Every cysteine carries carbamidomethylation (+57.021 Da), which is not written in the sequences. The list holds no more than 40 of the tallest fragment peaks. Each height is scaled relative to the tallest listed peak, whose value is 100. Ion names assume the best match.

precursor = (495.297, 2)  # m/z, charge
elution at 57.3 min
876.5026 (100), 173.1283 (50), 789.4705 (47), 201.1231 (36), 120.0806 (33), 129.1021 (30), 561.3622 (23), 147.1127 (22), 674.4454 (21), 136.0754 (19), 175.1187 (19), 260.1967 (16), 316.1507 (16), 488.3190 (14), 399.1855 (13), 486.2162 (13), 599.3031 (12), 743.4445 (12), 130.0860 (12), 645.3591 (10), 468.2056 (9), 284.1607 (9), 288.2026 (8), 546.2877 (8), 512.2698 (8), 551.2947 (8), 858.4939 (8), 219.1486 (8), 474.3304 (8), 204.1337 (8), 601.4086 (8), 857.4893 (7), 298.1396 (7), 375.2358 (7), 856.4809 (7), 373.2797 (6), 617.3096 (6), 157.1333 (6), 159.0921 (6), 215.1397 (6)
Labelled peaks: 147.11 y1 +K, 260.20 y2 +L, 373.28 y3 +I, 474.33 y4 +T, 561.36 y5 +S, 674.45 y6 +I, 789.47 y7 +D, 876.50 y8 +S, 201.12 b2 +IS, 316.15 b3 +D, 617.31 b6 +IST, 129.10 y1-H2O, 130.09 y1-NH3, 858.49 y8-H2O, 298.14 b3-H2O, 599.30 b6-H2O, 173.13 a2, 215.14 internal TI
Matches:
* ISDISTILK (confident)
Elemental formula: C44H80N10O15; Explained intensity: 64%; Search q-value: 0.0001; Residues the ladder does not order: none

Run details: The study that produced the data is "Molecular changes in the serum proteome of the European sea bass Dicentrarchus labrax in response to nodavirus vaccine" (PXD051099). The sample originates from Dicentrarchus labrax. Conditions of this sample: material: blood serum. The digesting enzyme was trypsin. Source instrument: Orbitrap Exploris 480.